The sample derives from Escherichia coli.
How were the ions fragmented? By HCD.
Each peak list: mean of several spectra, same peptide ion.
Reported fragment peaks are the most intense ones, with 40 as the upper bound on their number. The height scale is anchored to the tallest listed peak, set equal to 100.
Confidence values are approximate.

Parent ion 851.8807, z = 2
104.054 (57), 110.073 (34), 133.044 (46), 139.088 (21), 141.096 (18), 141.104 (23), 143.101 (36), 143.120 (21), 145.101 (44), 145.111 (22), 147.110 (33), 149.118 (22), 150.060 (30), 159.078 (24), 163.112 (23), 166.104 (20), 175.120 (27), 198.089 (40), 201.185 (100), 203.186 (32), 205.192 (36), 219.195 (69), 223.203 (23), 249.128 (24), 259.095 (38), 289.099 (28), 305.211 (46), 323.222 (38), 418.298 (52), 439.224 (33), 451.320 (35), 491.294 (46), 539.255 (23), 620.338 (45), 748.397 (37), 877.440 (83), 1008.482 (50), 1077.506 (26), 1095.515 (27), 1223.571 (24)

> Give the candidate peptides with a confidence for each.
  [+304.2054]-WEQEMSAGC[+57.0215]AVM (99%)

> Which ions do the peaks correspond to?
* 150.060 = y1
* 249.128 = y2
* 491.294 = b1
* 620.338 = b2
* 748.397 = b3
* 877.440 = b4
* 1008.482 = b5
* 1095.515 = b6
* 1223.571 = b8
* 1077.506 = b6-H2O
* 289.099 = internal AGC[+57.0215]
* 104.054 = M immonium
* 133.044 = C(cam) immonium
* 305.211 = whole tag

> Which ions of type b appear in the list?
b1, b2, b3, b4, b5, b6 and b8.

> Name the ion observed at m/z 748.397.
The peak at m/z 748.397 belongs to b3, i.e. the first 3 residues (WEQ), charge 1+.

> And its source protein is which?
Putative NAD(P)H nitroreductase YdjA (ydjA, P0ACY1), residues 105 to 116.

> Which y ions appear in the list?
y1 and y2.